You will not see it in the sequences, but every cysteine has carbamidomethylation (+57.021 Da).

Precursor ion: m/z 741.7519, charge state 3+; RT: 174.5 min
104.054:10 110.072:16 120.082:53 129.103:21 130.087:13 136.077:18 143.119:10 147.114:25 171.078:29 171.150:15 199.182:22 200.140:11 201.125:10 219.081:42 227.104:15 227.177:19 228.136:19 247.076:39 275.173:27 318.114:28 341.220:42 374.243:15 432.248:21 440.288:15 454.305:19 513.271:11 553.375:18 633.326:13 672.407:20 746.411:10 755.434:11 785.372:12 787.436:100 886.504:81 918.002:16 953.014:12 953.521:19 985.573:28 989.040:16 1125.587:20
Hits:
1) ILNLVSDPESGIVVN[Deamidated]GQLVGAK (prob. 99%)
Chemical formula: C98H167N25O33 | Calculated mass: 2222.2158 Da | Mass error: +8.1 ppm | Protein: Inter-alpha-trypsin inhibitor heavy chain H2 (ITIH2, P19823) | Precursor neutral mass: 2222.234 Da | Residues whose order the peaks leave open: S6-D7, P8-G11, G16-L18, G20-A21
Ions assigned:
ion	m/z
y1	147.114
y3	275.173
y4	374.243
y7	672.407
y8	787.436
y9	886.504
y10	985.573
b2	227.177
b3	341.220
b4	454.305
b5	553.375
b7	755.434
b11	1125.587
y1-H2O	129.103
y1-NH3	130.087
y2-H2O	200.140
y2-NH3	201.125
a2	199.182
int(PE)	227.104
int(LN)	228.136
int(LNLV)	440.288
Another precursor seems to contribute: DMAAFNERPIIFALSNPTSK (3+, m/z 741.38): b2 247.076, b3 318.114, y4 432.248, y6 633.326, y7 746.411

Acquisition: The sample material stems from Homo sapiens. Conditions of this sample: method: Q Exactive, LC-MS/MS. Protease for the digest: trypsin. Fragmentation type: HCD.